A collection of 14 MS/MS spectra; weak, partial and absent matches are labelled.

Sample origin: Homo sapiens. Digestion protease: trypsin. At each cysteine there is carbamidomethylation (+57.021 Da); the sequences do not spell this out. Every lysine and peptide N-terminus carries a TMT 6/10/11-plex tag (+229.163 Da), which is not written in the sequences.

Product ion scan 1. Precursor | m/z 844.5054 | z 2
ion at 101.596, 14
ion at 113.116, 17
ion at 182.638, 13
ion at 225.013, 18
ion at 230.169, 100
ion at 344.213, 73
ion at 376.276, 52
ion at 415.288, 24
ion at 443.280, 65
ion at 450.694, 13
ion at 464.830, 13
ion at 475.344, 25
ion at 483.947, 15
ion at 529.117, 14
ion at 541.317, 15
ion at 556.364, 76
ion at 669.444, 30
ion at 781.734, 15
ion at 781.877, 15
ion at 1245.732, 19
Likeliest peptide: NVLLTENAEVK
Chance of being right: 99%
Alternatives: none
Modifications: only the fixed ones
Formula: C69[13C]8H132N16[15N]2O23
Error: +2.4 ppm
Termini: one end was not made by the enzyme
Fragment annotation: {"intact tag": 230.169, "b1": 344.213, "y1": 376.276, "a2": 415.288, "b2": 443.280, "y2": 475.344, "b3": 556.364, "b4": 669.444, "y9": 1245.732}

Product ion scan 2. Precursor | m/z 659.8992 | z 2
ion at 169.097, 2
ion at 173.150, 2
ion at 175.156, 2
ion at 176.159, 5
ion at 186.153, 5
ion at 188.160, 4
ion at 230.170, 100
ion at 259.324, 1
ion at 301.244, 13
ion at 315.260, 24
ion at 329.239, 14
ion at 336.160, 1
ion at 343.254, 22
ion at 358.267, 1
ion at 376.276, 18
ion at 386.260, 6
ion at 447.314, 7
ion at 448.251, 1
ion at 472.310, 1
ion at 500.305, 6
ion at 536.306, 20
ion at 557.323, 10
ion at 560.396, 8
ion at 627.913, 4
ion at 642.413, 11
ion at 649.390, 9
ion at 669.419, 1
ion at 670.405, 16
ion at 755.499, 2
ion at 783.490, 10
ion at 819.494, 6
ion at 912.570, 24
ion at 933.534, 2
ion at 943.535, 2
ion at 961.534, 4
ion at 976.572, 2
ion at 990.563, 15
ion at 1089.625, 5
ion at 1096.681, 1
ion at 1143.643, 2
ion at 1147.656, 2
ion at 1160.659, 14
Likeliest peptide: VGNGLICK
Chance of being right: 99%
Alternatives: none
Modifications: only the fixed ones
Formula: C52[13C]8H105N13[15N]2O15S
Error: -0.4 ppm
Source protein: Tyrosine-protein kinase Fyn (FYN, P06241)
Taxon: Homo sapiens
Termini: one end was not made by the enzyme
Fragment annotation: {"intact tag": 230.170, "a1": 301.244, "b1": 329.239, "a2": 358.267, "y1": 376.276, "b2": 386.260, "a3": 472.310, "b3": 500.305, "y2": 536.306, "b4": 557.323, "a5": 642.413, "y3": 649.390, "b5": 670.405, "a6": 755.499, "b6": 783.490, "y5": 819.494, "y6": 933.534, "b7": 943.535, "y7": 990.563}

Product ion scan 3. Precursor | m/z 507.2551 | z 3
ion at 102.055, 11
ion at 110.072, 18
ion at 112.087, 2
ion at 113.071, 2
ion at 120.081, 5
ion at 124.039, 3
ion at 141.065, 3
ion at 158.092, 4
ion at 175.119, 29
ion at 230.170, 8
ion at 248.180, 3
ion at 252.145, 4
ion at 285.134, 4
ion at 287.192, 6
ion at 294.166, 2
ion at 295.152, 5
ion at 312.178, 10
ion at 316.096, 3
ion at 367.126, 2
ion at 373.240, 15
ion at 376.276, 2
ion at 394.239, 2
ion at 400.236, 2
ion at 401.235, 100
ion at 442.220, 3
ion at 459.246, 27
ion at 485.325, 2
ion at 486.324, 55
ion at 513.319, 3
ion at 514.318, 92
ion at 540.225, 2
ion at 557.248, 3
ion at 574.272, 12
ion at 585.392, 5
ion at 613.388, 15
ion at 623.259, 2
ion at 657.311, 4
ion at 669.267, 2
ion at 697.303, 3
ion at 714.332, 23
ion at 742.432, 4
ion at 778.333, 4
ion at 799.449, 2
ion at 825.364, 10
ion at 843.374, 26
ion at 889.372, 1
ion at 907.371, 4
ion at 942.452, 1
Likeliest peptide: GNLVEGM[Oxidation]DFHR
Chance of being right: 99%
Alternatives: none
Modifications: oxidation on M7
Formula: C62[13C]4H103N18[15N]O20S
Error: -1.1 ppm
Termini: one end was not made by the enzyme
Fragment annotation: {"imm(E)": 102.055, "imm(H)": 110.072, "imm(R-NH3)": 112.087, "imm(F)": 120.081, "y1-NH3": 158.092, "y1": 175.119, "intact tag": 230.170, "int(FH)": 285.134, "b1": 287.192, "y2-H2O": 294.166, "y2-NH3": 295.152, "y2": 312.178, "a2": 373.240, "b2": 401.235, "y3-NH3": 442.220, "y3": 459.246, "a3": 486.324, "b3": 514.318, "y4-NH3": 557.248, "y4": 574.272, "a4": 585.392, "b4": 613.388, "y5-CH4SO": 657.311, "y6-CH4SO": 714.332, "b5": 742.432, "y6": 778.333, "b6": 799.449, "y7-CH4SO": 843.374, "y7": 907.371}

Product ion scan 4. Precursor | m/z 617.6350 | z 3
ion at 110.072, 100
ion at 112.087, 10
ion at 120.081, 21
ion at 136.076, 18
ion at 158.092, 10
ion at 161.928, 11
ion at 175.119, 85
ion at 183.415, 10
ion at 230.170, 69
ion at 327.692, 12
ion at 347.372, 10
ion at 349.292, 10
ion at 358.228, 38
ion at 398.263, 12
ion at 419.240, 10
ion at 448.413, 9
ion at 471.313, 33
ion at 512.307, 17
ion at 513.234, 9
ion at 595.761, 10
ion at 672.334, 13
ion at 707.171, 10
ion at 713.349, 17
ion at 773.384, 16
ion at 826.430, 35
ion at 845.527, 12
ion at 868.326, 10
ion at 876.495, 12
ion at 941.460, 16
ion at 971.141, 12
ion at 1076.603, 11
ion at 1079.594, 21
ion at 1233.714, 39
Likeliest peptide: PANCTHDLYMIMR
Chance of being right: 99%
Alternatives: none
Modifications: only the fixed ones
Formula: C76[13C]4H128N21[15N]O22S3
Error: -0.5 ppm
Source protein: Fibroblast growth factor receptor 3 (FGFR3, P22607)
Taxon: Homo sapiens
Fragment annotation: {"imm(H)": 110.072, "imm(R-NH3)": 112.087, "imm(Y)": 136.076, "y1-NH3": 158.092, "y1": 175.119, "intact tag": 230.170, "b2": 398.263, "y3": 419.240, "b3": 512.307, "b7^2": 513.234, "b4": 672.334, "y5": 713.349, "b5": 773.384, "y6": 826.430, "y7": 941.460}

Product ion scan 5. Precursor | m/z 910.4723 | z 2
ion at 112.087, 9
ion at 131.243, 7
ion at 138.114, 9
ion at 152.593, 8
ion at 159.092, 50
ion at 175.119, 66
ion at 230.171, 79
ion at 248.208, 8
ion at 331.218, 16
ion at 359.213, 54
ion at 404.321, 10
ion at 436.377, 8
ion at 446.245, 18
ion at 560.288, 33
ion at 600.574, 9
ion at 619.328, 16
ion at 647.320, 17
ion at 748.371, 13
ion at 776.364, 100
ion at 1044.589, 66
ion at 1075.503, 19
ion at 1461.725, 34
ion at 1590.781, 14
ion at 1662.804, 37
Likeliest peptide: ESNSEPTTWASIIR
Chance of being right: 99%
Alternatives: none
Modifications: only the fixed ones
Formula: C76[13C]4H127N20[15N]O27
Error: -0.8 ppm
Source protein: Focal adhesion kinase 1 (PTK2, Q05397)
Taxon: Homo sapiens
Termini: one end was not made by the enzyme
Fragment annotation: {"imm(R-NH3)": 112.087, "imm(W)": 159.092, "y1": 175.119, "intact tag": 230.171, "a1": 331.218, "b1": 359.213, "b2": 446.245, "b3": 560.288, "a4": 619.328, "b4": 647.320, "a5": 748.371, "b5": 776.364, "y9": 1044.589, "b8": 1075.503, "y13": 1461.725}

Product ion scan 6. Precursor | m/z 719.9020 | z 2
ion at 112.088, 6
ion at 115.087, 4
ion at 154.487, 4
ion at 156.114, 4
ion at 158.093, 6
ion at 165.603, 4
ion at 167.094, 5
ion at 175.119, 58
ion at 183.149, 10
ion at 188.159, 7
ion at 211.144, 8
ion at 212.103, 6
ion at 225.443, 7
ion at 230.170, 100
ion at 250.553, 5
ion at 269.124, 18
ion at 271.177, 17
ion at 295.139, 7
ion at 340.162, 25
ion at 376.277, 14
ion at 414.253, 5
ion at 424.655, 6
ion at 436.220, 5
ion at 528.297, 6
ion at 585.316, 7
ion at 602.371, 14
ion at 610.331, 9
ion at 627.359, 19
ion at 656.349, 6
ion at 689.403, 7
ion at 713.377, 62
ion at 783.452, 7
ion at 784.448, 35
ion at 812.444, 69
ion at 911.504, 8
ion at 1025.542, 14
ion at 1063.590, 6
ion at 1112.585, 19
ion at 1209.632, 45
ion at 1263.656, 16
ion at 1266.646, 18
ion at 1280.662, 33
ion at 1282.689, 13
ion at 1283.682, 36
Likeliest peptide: PSNGAGVPNGALR
Chance of being right: 99%
Alternatives: none
Modifications: only the fixed ones
Formula: C58[13C]4H104N19[15N]O19
Error: +0.2 ppm
Source protein: Tyrosine-protein kinase ABL1 (ABL1, P00519)
Taxon: Homo sapiens
Fragment annotation: {"imm(R-NH3)": 112.088, "y1-NH3": 158.093, "y1": 175.119, "int(PN)": 212.103, "intact tag": 230.170, "int(PNG)": 269.124, "y2-NH3": 271.177, "int(PNGA)": 340.162, "b2": 414.253, "b3": 528.297, "b4": 585.316, "y6-NH3": 610.331, "y6": 627.359, "b5": 656.349, "b6": 713.377, "y8": 783.452, "a7": 784.448, "b7": 812.444, "y10": 911.504, "y11": 1025.542, "y12": 1112.585}

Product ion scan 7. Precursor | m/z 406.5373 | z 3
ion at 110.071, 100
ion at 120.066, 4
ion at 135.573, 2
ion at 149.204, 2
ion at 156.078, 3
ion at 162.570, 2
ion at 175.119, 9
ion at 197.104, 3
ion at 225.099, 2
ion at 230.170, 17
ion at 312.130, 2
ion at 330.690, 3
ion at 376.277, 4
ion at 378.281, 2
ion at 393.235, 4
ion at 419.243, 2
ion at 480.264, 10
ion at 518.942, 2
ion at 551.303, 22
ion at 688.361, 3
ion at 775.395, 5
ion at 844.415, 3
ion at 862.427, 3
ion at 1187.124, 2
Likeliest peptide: YSAHSSHVT
Chance of being right: 90%
Alternatives: none
Modifications: only the fixed ones
Formula: C50[13C]4H81N14[15N]O17
Error: -11.4 ppm
Source protein: Echinoderm microtubule-associated protein-like 4 (EML4, Q9HC35)
Taxon: Homo sapiens
Termini: one end was not made by the enzyme
Fragment annotation: {"imm(H)": 110.071, "y1": 120.066, "int(HS-CO)": 197.104, "int(HS)": 225.099, "intact tag": 230.170, "int(HSS)": 312.130, "b1": 393.235, "b2": 480.264, "b3": 551.303, "b4": 688.361, "b5": 775.395, "b6-H2O": 844.415, "b6": 862.427}

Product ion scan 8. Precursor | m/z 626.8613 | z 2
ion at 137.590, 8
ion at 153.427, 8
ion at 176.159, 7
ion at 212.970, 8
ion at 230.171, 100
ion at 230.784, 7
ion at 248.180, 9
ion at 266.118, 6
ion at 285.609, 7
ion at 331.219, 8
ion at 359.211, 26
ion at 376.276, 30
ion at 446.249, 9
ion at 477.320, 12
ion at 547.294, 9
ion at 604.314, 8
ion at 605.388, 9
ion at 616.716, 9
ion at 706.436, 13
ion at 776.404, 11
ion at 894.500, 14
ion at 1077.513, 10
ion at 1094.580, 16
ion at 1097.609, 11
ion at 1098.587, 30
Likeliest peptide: ESTTQTK
Chance of being right: 99%
Alternatives: none
Modifications: only the fixed ones
Formula: C47[13C]8H95N11[15N]2O19
Error: +0.3 ppm
Source protein: Spectrin beta chain, non-erythrocytic 1 (SPTBN1, Q01082)
Taxon: Homo sapiens
Termini: one end was not made by the enzyme
Fragment annotation: {"intact tag": 230.171, "a1": 331.219, "b1": 359.211, "y1": 376.276, "b2": 446.249, "y2": 477.320, "b3": 547.294, "y3": 605.388, "y4": 706.436, "b5": 776.404, "y6": 894.500}

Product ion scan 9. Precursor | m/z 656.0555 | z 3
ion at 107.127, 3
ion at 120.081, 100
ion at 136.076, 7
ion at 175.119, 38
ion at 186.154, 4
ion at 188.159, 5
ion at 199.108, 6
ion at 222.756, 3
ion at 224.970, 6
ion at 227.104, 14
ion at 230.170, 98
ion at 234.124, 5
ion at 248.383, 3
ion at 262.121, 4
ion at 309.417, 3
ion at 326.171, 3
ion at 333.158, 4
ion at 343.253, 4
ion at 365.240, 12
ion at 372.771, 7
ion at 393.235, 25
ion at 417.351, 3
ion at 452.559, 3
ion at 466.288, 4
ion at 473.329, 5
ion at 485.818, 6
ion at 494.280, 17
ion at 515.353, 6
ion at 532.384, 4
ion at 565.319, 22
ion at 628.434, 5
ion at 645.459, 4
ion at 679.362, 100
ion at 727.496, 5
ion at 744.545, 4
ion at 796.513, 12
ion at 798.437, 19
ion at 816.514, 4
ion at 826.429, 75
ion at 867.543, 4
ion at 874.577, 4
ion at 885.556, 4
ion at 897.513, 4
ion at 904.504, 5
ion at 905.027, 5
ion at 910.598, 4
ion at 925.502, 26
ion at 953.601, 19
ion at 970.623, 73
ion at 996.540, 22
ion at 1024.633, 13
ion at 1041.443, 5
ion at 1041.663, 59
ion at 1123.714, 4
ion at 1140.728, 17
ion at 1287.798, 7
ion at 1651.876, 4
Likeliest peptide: YTANFVAPEVLKR
Chance of being right: 99%
Alternatives: none
Modifications: only the fixed ones
Formula: C86[13C]8H150N20[15N]2O23
Error: -0.3 ppm
Termini: one end was not made by the enzyme
Fragment annotation: {"imm(F)": 120.081, "imm(Y)": 136.076, "y1": 175.119, "int(PE-CO)": 199.108, "int(PE)": 227.104, "intact tag": 230.170, "int(NF-CO)": 234.124, "int(NF)": 262.121, "int(PEV)": 326.171, "int(ANF)": 333.158, "a1": 365.240, "y4^2": 372.771, "b1": 393.235, "a2": 466.288, "y6^2": 485.818, "b2": 494.280, "y2-NH3": 515.353, "y2": 532.384, "b3": 565.319, "y3-NH3": 628.434, "y3": 645.459, "b4": 679.362, "y4-NH3": 727.496, "int(PEVLK)": 796.513, "a5": 798.437, "b5": 826.429, "b6": 925.502, "y6-NH3": 953.601, "y6": 970.623, "b7": 996.540, "y7-NH3": 1024.633, "y7": 1041.663, "y8-NH3": 1123.714, "y8": 1140.728, "y9": 1287.798}

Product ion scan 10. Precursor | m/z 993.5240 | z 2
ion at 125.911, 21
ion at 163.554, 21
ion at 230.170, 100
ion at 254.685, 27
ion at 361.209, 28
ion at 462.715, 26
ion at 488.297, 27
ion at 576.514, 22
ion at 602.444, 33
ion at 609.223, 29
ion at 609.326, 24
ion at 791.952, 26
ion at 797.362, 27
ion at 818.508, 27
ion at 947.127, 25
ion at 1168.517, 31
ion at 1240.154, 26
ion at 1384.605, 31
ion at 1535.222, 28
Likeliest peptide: MEFCGAGSVTDLIK
Chance of being right: 55%
Alternatives: something else 45%
Fragment annotation: {"intact tag": 230.170, "b1": 361.209, "y3": 602.444, "a3": 609.326, "b4": 797.362, "y5": 818.508, "b9": 1168.517, "b11": 1384.605}

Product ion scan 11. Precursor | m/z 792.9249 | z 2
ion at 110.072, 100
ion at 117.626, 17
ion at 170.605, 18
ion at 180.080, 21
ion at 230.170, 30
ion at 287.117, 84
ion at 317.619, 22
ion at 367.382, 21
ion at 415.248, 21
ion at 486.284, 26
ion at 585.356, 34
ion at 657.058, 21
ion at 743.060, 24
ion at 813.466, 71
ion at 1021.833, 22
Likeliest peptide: NAAVIDPLQFHM
Chance of being right: 90%
Alternatives: none
Modifications: only the fixed ones
Formula: C69[13C]4H114N17[15N]O19S
Error: +1.2 ppm
Source protein: Ribosomal protein S6 kinase alpha-5 (RPS6KA5, O75582)
Taxon: Homo sapiens
Termini: one end was not made by the enzyme
Fragment annotation: {"imm(H)": 110.072, "intact tag": 230.170, "y2": 287.117, "b2": 415.248, "b3": 486.284, "b4": 585.356, "b6": 813.466}

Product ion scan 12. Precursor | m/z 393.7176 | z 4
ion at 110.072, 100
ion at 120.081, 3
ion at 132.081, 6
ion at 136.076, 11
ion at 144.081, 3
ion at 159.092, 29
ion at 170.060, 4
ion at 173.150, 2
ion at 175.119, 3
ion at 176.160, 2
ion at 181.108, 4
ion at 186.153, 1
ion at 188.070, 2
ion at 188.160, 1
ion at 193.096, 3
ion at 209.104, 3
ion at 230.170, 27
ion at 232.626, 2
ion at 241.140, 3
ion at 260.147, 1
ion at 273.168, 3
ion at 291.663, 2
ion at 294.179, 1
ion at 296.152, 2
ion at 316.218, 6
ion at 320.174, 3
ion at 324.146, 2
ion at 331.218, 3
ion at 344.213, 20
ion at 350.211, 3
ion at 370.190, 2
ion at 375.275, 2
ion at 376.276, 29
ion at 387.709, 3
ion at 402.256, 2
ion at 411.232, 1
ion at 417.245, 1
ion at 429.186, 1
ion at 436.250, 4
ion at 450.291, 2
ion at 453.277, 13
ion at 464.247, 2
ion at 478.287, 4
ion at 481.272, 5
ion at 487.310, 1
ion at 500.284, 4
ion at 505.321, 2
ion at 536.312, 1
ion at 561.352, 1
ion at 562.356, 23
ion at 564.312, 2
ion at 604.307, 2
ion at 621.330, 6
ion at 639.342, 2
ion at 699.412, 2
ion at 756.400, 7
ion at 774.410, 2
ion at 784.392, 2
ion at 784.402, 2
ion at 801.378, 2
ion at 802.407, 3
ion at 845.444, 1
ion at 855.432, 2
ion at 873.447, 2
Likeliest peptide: NHTGYAHWK
Chance of being right: 99%
Alternatives: none
Modifications: only the fixed ones
Formula: C67[13C]8H108N18[15N]2O17
Error: +0.2 ppm
Source protein: Pyridoxal kinase (PDXK, O00764)
Taxon: Homo sapiens
Termini: one end was not made by the enzyme
Fragment annotation: {"imm(H)": 110.072, "imm(Y)": 136.076, "imm(W)": 159.092, "int(AH-CO)": 181.108, "int(AH)": 209.104, "intact tag": 230.170, "b2-NH3^2": 232.626, "b2^2": 241.140, "y2-NH3^2": 273.168, "b3^2": 291.663, "int(HW-CO)": 296.152, "a1": 316.218, "b4^2": 320.174, "int(HW)": 324.146, "b1": 344.213, "y3^2": 350.211, "y1": 376.276, "int(GYAH)": 429.186, "a2": 453.277, "b2-NH3": 464.247, "b2": 481.272, "y2": 562.356, "b3-H2O": 564.312, "b4-H2O": 621.330, "b4": 639.342, "y3": 699.412, "a5": 774.410, "b5-H2O": 784.392, "b5": 802.407, "a6": 845.444, "b6-H2O": 855.432, "b6": 873.447}

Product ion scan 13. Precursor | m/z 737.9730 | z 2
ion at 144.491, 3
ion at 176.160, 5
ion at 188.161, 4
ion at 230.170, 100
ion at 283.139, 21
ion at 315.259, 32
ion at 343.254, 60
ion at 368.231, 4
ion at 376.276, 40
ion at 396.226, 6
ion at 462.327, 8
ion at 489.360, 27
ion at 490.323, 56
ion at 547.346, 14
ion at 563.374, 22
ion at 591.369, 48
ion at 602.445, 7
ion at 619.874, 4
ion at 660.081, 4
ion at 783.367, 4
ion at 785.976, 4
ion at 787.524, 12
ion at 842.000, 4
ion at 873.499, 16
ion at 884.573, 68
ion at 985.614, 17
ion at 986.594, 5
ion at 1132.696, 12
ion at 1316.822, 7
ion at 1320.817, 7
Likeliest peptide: LFTPGQLLK
Chance of being right: 99%
Alternatives: none
Modifications: only the fixed ones
Formula: C65[13C]8H121N13[15N]2O16
Error: -0.7 ppm
Source protein: Serine/threonine-protein kinase SIK3 (SIK3, Q9Y2K2)
Taxon: Homo sapiens
Termini: one end was not made by the enzyme
Fragment annotation: {"intact tag": 230.170, "int(PGQ)": 283.139, "a1": 315.259, "b1": 343.254, "y1": 376.276, "int(PGQL)": 396.226, "a2": 462.327, "y2": 489.360, "b2": 490.323, "a3": 563.374, "b3": 591.369, "y3": 602.445, "y5": 787.524, "b6": 873.499, "y6": 884.573, "y7": 985.614, "b7": 986.594, "y8": 1132.696}

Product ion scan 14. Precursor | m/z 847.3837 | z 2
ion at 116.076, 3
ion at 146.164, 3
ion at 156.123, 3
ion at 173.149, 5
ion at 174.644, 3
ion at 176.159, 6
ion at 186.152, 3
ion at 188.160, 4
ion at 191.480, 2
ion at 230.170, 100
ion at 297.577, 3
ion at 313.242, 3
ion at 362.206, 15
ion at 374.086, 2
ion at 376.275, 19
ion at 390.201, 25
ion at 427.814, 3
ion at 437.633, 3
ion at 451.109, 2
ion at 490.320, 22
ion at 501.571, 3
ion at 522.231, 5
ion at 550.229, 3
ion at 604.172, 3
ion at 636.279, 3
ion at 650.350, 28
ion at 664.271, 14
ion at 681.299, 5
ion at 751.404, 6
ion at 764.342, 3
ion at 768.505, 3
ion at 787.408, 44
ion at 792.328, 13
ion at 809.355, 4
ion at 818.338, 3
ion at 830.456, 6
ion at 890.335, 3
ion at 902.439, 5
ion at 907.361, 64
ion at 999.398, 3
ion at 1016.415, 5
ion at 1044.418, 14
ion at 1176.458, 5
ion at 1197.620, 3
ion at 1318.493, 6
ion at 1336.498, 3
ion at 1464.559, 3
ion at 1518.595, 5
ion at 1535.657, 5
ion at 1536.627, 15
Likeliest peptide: CCNQDHCNK
Chance of being right: 99%
Alternatives: none
Modifications: only the fixed ones
Formula: C60[13C]8H110N20[15N]2O22S3
Error: -0.5 ppm
Source protein: TGF-beta receptor type-1 (TGFBR1, P36897)
Taxon: Homo sapiens
Termini: one end was not made by the enzyme
Fragment annotation: {"intact tag": 230.170, "a1": 362.206, "y1": 376.275, "b1": 390.201, "y2": 490.320, "a2": 522.231, "b2": 550.229, "a3": 636.279, "y3": 650.350, "b3": 664.271, "a4": 764.342, "y4": 787.408, "b4": 792.328, "b5-NH3": 890.335, "y5": 902.439, "b5": 907.361, "b6": 1044.418, "b8": 1318.493}